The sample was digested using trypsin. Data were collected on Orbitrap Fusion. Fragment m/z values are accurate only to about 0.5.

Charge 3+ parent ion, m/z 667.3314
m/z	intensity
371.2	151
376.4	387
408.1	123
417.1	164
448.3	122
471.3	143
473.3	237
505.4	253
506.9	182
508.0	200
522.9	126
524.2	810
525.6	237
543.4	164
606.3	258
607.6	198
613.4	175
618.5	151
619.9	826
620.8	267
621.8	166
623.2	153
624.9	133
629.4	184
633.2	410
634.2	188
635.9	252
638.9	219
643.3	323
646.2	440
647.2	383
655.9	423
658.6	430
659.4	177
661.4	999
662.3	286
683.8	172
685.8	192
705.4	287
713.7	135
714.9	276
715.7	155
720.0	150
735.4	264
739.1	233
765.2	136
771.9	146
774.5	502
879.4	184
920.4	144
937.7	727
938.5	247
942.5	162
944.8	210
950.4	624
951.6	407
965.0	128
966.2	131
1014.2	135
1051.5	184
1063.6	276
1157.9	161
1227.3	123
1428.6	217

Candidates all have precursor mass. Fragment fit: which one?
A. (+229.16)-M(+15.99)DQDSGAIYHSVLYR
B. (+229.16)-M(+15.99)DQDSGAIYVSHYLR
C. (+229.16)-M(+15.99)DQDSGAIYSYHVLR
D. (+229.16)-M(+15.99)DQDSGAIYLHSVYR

Chosen: D ((+229.16)-M(+15.99)DQDSGAIYLHSVYR). The counts of b and y ions that match are 9 for A, 9 for B, 10 for C and 12 for D.

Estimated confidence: firm
Peak assignments: 524.2 [y4] | 633.2 [y11(2+)] | 661.4 [y5] | 662.3 [y5 M+1] | 735.4 [b4] | 739.1 [b11(2+)] | 774.5 [y6] | 879.4 [b6] | 937.7 [y7] | 938.5 [y7 M+1] | 950.4 [b7] | 951.6 [b7 M+1] | 1063.6 [b8]